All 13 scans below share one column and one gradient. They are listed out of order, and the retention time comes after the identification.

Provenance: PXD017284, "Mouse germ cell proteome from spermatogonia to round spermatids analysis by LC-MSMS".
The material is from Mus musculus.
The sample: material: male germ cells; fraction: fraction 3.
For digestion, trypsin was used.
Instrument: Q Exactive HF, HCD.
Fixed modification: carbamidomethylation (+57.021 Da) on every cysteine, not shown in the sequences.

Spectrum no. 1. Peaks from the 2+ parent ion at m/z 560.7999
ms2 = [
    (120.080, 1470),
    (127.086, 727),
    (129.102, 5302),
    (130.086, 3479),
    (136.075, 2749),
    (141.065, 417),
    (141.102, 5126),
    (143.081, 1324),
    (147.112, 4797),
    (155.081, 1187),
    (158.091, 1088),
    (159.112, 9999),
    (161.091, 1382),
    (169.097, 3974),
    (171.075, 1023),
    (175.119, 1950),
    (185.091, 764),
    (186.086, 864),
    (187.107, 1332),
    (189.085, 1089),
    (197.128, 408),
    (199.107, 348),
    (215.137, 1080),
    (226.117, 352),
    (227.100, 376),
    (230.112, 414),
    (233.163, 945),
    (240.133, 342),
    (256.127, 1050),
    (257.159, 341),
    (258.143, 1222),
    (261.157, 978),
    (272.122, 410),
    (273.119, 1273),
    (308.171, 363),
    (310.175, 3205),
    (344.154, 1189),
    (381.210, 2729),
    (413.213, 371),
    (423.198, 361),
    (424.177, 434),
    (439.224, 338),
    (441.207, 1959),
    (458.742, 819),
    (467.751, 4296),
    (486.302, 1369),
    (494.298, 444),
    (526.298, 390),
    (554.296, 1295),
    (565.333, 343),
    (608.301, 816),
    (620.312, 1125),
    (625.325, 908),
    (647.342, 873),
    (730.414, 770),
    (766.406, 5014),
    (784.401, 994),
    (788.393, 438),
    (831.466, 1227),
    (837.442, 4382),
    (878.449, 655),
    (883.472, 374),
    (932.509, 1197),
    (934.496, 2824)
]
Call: SVPASNAIAYK
Confidence: 99%
Labelled peaks: 159.112 = a2+, 129.102 = y1-H2O+, 766.406 = y7+, 147.112 = y1+, 837.442 = y8+, 467.751 = y9++, 169.097 = b2-H2O+, 130.086 = y1-NH3+, 310.175 = y2+, 934.496 = y9+, 136.075 = Y immonium, 381.210 = y3+, 441.207 = int. PASNA, 187.107 = b2+, 273.119 = int. ASN, 344.154 = int. ASNA, 158.091 = int. NA-CO, 256.127 = int. PAS, 186.086 = int. NA, 458.742 = y9-H2O++, 494.298 = y4+, 197.128 = int. VP, 565.333 = y5+
RT (min): 31.8

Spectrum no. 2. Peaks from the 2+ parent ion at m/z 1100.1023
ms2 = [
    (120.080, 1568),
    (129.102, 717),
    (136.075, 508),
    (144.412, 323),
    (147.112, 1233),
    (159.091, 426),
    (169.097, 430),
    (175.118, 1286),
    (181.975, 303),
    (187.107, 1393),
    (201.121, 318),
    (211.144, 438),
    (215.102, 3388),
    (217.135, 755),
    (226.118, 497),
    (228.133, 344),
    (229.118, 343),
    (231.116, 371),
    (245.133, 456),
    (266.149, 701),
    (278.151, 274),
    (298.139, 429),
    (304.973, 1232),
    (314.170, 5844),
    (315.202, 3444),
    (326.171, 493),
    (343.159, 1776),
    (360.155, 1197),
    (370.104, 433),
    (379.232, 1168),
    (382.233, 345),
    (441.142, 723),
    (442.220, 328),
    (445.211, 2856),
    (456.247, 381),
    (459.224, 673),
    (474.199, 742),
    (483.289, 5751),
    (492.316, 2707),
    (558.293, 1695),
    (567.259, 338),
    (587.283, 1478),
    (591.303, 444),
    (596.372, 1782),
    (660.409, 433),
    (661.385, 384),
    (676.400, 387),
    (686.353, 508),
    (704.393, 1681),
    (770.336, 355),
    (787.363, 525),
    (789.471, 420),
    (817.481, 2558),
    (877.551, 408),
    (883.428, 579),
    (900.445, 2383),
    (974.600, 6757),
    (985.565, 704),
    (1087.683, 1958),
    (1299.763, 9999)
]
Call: DVVMLDNLPDLPPALLPAPAK
Confidence: 99%
Labelled peaks: 1299.763 = y13+, 974.600 = y10+, 314.170 = b3+, 483.289 = y5+, 315.202 = y3+, 215.102 = b2+, 445.211 = b4+, 492.316 = int. PPALL, 900.445 = b8+, 1087.683 = y11+, 596.372 = y6+, 343.159 = int. LDN, 558.293 = b5+, 187.107 = a2+, 147.112 = y1+, 360.155 = int. MLD, 379.232 = int. LPPA, 217.135 = int. ML-CO, 474.199 = int. MLDN, 129.102 = y1-H2O+, 266.149 = int. PPA, 459.224 = int. VMLD, 883.428 = b8-NH3+, 787.363 = b7+, 326.171 = int. LPD, 245.133 = int. ML, 211.144 = int. LP, 169.097 = int. PA, 877.551 = y9+, 456.247 = int. LDNL, 231.116 = int. VM, 770.336 = b7-NH3+, 228.133 = int. NL, 229.118 = int. LD, 201.121 = y2-NH3+
RT (min): 84.3

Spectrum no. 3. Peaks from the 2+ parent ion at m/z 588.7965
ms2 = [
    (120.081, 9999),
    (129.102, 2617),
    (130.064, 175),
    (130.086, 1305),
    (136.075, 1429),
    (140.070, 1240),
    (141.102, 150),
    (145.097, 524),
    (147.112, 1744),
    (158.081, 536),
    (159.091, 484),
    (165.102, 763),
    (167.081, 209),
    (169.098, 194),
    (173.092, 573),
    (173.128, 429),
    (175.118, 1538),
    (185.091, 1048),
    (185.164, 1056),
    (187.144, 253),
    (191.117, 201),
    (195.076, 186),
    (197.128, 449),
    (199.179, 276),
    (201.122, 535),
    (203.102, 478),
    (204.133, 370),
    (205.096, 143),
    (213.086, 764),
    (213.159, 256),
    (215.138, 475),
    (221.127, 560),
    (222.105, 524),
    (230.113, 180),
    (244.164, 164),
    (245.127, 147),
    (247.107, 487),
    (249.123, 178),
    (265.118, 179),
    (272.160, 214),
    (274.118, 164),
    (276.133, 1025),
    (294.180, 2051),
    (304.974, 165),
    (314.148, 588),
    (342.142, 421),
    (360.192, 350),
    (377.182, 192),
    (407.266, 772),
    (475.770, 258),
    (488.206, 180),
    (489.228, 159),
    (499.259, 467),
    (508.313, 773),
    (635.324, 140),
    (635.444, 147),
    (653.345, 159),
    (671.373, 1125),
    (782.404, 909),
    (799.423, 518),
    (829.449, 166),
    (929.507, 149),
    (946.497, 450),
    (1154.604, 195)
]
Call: ETFQYTLFK
Confidence: 99%
Labelled peaks: 120.081 = F immonium, 129.102 = y1-H2O+, 294.180 = y2+, 147.112 = y1+, 136.075 = Y immonium, 130.086 = y1-NH3+, 671.373 = y5+, 276.133 = int. FQ, 782.404 = y6-NH3+, 508.313 = y4+, 407.266 = y3+, 213.086 = b2-H2O+, 221.127 = int. TF-CO, 799.423 = y6+, 247.107 = int. YT-H2O, 203.102 = a2+, 215.138 = int. TL, 946.497 = y7+, 197.128 = int. TL-H2O, 187.144 = int. TL-CO, 377.182 = int. TFQ, 488.206 = b4-H2O+, 265.118 = int. YT, 249.123 = int. TF
RT (min): 67.9

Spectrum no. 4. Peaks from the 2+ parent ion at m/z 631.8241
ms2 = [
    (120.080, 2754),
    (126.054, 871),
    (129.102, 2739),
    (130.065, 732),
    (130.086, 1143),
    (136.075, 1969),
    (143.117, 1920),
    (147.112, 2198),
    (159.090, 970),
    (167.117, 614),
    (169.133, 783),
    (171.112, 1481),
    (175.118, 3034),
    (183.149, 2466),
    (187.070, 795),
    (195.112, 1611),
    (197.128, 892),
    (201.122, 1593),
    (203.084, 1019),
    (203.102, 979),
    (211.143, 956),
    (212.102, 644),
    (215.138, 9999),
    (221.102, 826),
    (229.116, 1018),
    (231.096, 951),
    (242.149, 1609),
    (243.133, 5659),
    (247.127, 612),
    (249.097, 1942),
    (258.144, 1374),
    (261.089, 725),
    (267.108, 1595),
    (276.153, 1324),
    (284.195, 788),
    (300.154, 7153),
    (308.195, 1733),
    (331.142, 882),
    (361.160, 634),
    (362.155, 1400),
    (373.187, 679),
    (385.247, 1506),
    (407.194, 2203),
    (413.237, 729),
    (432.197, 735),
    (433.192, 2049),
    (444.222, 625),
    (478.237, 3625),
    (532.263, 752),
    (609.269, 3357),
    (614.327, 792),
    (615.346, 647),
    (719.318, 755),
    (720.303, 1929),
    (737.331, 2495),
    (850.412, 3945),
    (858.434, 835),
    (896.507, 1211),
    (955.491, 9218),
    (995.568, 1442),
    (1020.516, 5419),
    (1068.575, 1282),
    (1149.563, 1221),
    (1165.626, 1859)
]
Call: LEGLLQMAMEK
Confidence: 99%
Labelled peaks: 215.138 = a2+, 300.154 = b3+, 243.133 = b2+, 1020.516 = y9+, 850.412 = y7+, 609.269 = y5+, 129.102 = y1-H2O+, 737.331 = y6+, 407.194 = y3+, 147.112 = y1+, 720.303 = y6-NH3+, 143.117 = int. GL-CO, 242.149 = int. LQ, 171.112 = int. GL, 258.144 = y2-H2O+, 276.153 = y2+, 1149.563 = y10+, 130.086 = y1-NH3+, 203.084 = int. MA, 331.142 = int. QMA, 187.070 = int. EG, 284.195 = int. GLL, 719.318 = y6-H2O+, 413.237 = b4+, 261.089 = int. ME, 373.187 = int. LQM, 444.222 = int. LQMA
RT (min): 76.0

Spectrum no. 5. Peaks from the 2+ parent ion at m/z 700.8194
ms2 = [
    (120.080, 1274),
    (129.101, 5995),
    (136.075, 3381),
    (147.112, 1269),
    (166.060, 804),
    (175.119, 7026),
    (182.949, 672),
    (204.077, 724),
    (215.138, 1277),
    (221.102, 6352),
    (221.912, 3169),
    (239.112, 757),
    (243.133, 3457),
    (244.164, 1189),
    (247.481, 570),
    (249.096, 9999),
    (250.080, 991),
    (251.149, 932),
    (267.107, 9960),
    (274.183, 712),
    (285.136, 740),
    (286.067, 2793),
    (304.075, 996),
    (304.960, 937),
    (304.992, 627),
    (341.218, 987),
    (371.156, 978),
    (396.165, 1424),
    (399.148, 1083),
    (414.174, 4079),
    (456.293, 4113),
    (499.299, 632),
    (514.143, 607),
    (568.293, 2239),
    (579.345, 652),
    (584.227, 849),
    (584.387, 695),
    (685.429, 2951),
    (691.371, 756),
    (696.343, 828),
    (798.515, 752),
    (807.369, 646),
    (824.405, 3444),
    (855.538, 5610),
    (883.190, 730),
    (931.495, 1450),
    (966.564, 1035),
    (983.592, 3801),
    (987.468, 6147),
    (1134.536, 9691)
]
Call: EHFYQQYMVR
Confidence: 99%
Labelled peaks: 249.096 = b2-H2O+, 267.107 = b2+, 1134.536 = y8+, 175.119 = y1+, 987.468 = y7+, 414.174 = b3+, 824.405 = y6+, 136.075 = Y immonium, 568.293 = y4+, 396.165 = b3-H2O+, 120.080 = F immonium, 696.343 = y5+, 239.112 = a2+, 285.136 = int. HF, 274.183 = y2+, 807.369 = y6-NH3+
RT (min): 45.0

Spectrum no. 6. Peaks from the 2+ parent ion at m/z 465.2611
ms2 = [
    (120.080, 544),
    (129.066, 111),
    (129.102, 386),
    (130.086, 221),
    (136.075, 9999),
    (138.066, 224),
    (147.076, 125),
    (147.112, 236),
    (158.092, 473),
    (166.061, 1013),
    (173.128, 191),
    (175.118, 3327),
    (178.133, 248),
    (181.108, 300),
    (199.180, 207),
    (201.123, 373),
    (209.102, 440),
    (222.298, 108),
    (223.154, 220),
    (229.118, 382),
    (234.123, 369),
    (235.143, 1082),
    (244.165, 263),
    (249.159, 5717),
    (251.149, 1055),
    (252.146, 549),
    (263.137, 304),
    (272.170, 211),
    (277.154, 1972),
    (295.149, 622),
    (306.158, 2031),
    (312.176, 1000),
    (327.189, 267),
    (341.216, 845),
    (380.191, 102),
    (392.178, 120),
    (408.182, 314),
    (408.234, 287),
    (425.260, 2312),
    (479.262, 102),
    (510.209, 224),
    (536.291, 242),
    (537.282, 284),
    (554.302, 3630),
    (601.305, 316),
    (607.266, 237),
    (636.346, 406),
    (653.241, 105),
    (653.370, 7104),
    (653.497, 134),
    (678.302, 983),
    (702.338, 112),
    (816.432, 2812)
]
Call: LYVELHR
Confidence: 99%
Labelled peaks: 136.075 = Y immonium, 653.370 = y5+, 249.159 = a2+, 554.302 = y4+, 175.118 = y1+, 816.432 = y6+, 425.260 = y3+, 277.154 = b2+, 235.143 = int. YV-CO, 251.149 = int. LH, 312.176 = y2+, 295.149 = y2-NH3+, 158.092 = y1-NH3+, 636.346 = y5-NH3+, 229.118 = int. VE, 201.123 = int. VE-CO, 263.137 = int. YV, 408.234 = y3-NH3+, 327.189 = y5++, 536.291 = y4-H2O+, 223.154 = int. LH-CO, 392.178 = int. YVE, 380.191 = int. ELH, 479.262 = int. VELH
RT (min): 34.7

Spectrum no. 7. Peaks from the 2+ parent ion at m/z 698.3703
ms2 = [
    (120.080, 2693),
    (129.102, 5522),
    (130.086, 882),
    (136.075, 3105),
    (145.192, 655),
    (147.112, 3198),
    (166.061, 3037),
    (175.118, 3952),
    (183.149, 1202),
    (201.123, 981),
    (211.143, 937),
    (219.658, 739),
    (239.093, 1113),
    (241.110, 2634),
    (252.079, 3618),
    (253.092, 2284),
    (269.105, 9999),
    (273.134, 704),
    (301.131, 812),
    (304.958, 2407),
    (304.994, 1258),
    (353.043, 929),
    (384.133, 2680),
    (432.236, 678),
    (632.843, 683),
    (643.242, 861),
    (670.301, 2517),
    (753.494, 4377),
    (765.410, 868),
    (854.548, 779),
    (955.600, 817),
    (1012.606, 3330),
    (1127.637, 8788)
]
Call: MHDGTTPLILAAR
Confidence: 99%
Labelled peaks: 269.105 = b2+, 1127.637 = y11+, 753.494 = y7+, 175.118 = y1+, 1012.606 = y10+, 384.133 = b3+, 241.110 = a2+, 253.092 = int. HD, 183.149 = int. PL-CO, 211.143 = int. PL, 643.242 = b6+, 955.600 = y9+, 854.548 = y8+, 632.843 = y12++
RT (min): 46.9

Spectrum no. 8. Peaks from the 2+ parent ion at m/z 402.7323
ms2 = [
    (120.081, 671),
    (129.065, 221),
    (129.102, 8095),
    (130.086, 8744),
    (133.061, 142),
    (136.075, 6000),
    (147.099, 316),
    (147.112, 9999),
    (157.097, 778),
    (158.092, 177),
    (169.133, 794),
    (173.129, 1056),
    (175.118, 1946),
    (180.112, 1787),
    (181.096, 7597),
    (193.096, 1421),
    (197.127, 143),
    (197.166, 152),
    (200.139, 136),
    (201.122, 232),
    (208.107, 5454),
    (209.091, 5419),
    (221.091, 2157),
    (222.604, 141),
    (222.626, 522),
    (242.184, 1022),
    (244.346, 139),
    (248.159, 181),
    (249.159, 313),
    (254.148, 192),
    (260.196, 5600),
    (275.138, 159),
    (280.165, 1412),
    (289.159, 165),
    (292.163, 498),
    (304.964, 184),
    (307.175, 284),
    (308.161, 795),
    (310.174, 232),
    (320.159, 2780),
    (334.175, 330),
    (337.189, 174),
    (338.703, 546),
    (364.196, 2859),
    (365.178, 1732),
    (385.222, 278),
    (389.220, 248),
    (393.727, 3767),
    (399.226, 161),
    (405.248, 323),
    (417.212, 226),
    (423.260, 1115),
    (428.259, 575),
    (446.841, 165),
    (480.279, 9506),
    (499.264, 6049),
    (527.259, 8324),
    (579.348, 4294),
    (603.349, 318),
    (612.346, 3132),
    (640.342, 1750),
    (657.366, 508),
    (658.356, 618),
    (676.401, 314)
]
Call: QPVGYLK
Confidence: 99%
Labelled peaks: 147.112 = y1+, 480.279 = y4+, 130.086 = y1-NH3+, 527.259 = b5-H2O+, 129.102 = y1-H2O+, 136.075 = Y immonium, 260.196 = y2+, 208.107 = b2-H2O+, 209.091 = b2-NH3+, 579.348 = y5+, 393.727 = parent-H2O++, 364.196 = b4-H2O+, 320.159 = int. VGY, 221.091 = int. GY, 640.342 = b6-H2O+, 365.178 = b4-NH3+, 193.096 = int. GY-CO, 423.260 = y3+, 242.184 = y2-H2O+, 308.161 = b3-NH3+, 169.133 = int. PV-CO, 157.097 = int. VG, 658.356 = b6+, 338.703 = y6++, 334.175 = int. GYL, 405.248 = y3-H2O+, 676.401 = y6+, 307.175 = b3-H2O+, 417.212 = int. PVGY, 254.148 = int. PVG, 197.127 = int. PV
RT (min): 27.6

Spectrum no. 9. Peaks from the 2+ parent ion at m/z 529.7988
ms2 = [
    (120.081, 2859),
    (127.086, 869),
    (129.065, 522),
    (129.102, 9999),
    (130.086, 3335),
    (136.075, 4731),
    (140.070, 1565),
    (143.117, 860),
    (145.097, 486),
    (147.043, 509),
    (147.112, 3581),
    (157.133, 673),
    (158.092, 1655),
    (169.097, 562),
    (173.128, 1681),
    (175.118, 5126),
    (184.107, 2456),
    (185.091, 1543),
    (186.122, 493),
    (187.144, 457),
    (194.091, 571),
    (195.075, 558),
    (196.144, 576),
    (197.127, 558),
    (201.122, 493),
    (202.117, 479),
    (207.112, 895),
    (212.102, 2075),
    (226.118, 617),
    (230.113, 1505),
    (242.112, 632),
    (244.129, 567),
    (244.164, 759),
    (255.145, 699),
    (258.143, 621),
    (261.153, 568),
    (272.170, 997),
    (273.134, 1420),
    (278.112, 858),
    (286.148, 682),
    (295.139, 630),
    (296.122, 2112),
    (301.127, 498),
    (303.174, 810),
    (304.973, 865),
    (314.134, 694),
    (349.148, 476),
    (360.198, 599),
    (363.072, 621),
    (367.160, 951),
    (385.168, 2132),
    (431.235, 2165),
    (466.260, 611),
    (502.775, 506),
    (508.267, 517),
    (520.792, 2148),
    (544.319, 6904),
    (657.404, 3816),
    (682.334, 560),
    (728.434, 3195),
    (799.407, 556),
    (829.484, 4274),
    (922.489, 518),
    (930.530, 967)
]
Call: QTTAILQQR
Confidence: 99%
Labelled peaks: 544.319 = y4+, 175.118 = y1+, 829.484 = y7+, 657.404 = y5+, 728.434 = y6+, 431.235 = y3+, 520.792 = parent-H2O++, 385.168 = b4-NH3+, 212.102 = b2-H2O+, 158.092 = y1-NH3+, 230.113 = b2+, 930.530 = y8+, 303.174 = y2+, 314.134 = b3-NH3+, 286.148 = y2-NH3+, 202.117 = a2+
RT (min): 27.7

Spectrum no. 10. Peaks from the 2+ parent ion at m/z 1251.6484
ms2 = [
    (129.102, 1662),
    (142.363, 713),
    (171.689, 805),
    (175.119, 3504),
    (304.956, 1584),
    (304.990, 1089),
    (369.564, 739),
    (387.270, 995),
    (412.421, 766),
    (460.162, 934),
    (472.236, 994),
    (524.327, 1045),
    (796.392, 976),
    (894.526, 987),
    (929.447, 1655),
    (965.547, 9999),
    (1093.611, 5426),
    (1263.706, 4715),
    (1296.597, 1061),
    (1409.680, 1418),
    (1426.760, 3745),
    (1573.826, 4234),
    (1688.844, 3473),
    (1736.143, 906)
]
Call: LKDDQTLDFYGIQPGSTVHVLR
Confidence: 98%
Labelled peaks: 965.547 = y9+, 1093.611 = y10+, 1263.706 = y12+, 1573.826 = y14+, 1426.760 = y13+, 175.119 = y1+, 1688.844 = y15+, 929.447 = b8+, 1409.680 = b12+, 1296.597 = b11+, 524.327 = y4+, 387.270 = y3+, 472.236 = b4+, 460.162 = int. DDQT
RT (min): 69.2

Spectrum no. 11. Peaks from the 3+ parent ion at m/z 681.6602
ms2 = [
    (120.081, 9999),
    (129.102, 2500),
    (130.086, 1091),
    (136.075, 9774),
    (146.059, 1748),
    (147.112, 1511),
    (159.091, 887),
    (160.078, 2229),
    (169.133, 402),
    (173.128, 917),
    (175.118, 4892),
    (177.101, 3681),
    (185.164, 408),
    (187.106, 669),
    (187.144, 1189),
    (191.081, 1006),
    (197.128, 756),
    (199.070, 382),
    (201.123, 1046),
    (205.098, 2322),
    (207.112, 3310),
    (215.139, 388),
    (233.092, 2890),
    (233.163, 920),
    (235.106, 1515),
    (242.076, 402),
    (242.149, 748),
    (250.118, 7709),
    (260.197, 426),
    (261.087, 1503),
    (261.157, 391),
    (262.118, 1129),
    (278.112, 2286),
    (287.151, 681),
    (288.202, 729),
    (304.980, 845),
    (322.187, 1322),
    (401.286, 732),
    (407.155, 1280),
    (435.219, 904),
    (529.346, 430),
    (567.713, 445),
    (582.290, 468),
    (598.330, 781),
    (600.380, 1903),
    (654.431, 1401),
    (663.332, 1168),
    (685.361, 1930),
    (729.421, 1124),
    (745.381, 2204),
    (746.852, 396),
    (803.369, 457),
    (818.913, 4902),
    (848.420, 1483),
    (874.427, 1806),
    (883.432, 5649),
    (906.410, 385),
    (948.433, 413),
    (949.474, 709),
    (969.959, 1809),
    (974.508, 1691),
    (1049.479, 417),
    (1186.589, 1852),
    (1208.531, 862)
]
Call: NYEFFRPDNMEAQLIR
Confidence: 99%
Labelled peaks: 120.081 = F immonium, 136.075 = Y immonium, 250.118 = a2+, 883.432 = y14++, 818.913 = y13++, 175.118 = y1+, 278.112 = b2+, 745.381 = y12++, 600.380 = y5+, 1186.589 = y10+, 874.427 = y14-H2O++, 974.508 = y8+, 261.087 = b2-NH3+, 407.155 = b3+, 663.332 = y11-NH3++, 729.421 = y6+, 242.149 = int. QL, 401.286 = y3+, 288.202 = y2+, 529.346 = y4+
RT (min): 75.2

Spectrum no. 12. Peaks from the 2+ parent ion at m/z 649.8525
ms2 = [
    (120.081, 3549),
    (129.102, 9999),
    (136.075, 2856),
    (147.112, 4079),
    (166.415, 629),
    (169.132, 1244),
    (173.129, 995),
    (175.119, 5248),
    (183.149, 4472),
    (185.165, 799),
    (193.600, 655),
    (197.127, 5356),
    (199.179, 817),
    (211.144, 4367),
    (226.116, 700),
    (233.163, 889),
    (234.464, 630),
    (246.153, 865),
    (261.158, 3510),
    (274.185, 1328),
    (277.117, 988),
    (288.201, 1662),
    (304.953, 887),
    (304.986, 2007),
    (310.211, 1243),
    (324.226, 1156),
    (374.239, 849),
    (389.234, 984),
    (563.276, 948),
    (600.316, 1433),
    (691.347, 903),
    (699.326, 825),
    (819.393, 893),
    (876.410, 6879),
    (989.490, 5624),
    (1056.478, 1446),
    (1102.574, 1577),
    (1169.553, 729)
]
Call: VPLLGQQTSEAR
Confidence: 99%
Labelled peaks: 876.410 = y8+, 989.490 = y9+, 197.127 = b2+, 175.119 = y1+, 1102.574 = y10+, 600.316 = y11++, 169.132 = a2+, 310.211 = b3+, 324.226 = int. PLL, 563.276 = y5+, 691.347 = y6+, 819.393 = y7+, 246.153 = y2+
RT (min): 39.7

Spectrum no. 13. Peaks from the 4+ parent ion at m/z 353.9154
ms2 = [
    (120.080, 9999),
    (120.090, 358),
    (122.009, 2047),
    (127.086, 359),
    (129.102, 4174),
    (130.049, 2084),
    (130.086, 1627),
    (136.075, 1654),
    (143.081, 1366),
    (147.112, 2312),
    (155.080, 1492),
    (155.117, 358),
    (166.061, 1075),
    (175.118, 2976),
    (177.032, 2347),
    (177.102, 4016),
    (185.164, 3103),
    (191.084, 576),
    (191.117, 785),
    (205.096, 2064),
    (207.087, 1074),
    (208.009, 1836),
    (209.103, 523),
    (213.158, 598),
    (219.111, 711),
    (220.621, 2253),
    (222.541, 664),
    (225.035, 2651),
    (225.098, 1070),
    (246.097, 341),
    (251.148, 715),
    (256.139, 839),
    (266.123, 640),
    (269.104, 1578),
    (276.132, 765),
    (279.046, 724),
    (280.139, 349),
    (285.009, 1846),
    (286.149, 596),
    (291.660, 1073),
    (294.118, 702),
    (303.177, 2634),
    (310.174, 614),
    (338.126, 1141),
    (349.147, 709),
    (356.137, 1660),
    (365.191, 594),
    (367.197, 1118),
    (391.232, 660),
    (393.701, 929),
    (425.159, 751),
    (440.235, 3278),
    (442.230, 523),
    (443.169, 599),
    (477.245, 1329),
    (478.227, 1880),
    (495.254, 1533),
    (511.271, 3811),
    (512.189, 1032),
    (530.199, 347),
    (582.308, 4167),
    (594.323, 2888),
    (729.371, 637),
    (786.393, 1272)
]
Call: SMHSSPGFAAHQR
Confidence: 99%
Labelled peaks: 120.080 = F immonium, 582.308 = y5+, 177.102 = int. GF-CO, 511.271 = y4+, 440.235 = y3+, 175.118 = y1+, 303.177 = y2+, 220.621 = y3++, 205.096 = int. GF, 356.137 = b3+, 269.104 = int. MH, 155.080 = int. PG, 143.081 = int. AA, 786.393 = y7+, 338.126 = b3-H2O+, 207.087 = int. HS-H2O, 291.660 = y5++, 225.098 = int. HS, 512.189 = b5-H2O+, 393.701 = y7++, 256.139 = y4++, 191.117 = int. FA-CO, 276.132 = int. GFA, 425.159 = b4-H2O+, 219.111 = int. FA, 266.123 = int. HQ, 729.371 = y6+, 443.169 = b4+, 286.149 = y2-NH3+, 365.191 = y6++, 191.084 = a2+, 209.103 = int. AH, 442.230 = y8++, 127.086 = int. PG-CO, 280.139 = int. AAH, 530.199 = b5+
RT (min): 16.7